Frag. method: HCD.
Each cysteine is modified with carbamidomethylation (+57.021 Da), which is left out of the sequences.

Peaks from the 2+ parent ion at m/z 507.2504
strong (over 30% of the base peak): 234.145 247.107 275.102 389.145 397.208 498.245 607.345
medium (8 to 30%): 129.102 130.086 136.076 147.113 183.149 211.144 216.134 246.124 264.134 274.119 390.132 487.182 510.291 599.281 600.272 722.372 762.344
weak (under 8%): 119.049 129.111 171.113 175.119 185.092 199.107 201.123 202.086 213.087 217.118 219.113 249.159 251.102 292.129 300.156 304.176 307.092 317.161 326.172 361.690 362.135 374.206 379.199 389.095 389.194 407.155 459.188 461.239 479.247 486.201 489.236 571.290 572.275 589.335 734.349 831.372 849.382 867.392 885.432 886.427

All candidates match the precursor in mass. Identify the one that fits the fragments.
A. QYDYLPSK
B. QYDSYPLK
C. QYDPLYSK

(C)

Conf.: high, 99%
Peak annotations: 129.102 (y1-H2O); 130.086 (y1-NH3); 136.076 (imm. Y); 147.113 (y1); 183.149 (int PL-CO); 185.092 (int DP-CO); 211.144 (int PL); 213.087 (int DP); 216.134 (y2-H2O); 217.118 (y2-NH3); 234.145 (y2); 251.102 (int YS); 264.134 (a2); 274.119 (b2-H2O); 275.102 (b2-NH3); 292.129 (b2); 304.176 (y5 2+); 326.172 (int DPL); 361.690 (y6 2+); 374.206 (int PLY); 379.199 (y3-H2O); 389.145 (b3-H2O); 390.132 (b3-NH3); 397.208 (y3); 407.155 (b3); 461.239 (int PLYS); 486.201 (b4-H2O); 487.182 (b4-NH3); 489.236 (int YDPL); 498.245 (p-H2O 2+); 510.291 (y4); 589.335 (y5-H2O); 599.281 (b5-H2O); 600.272 (b5-NH3); 607.345 (y5); 722.372 (y6); 762.344 (b6-H2O); 849.382 (b7-H2O); 867.392 (b7); 885.432 (y7)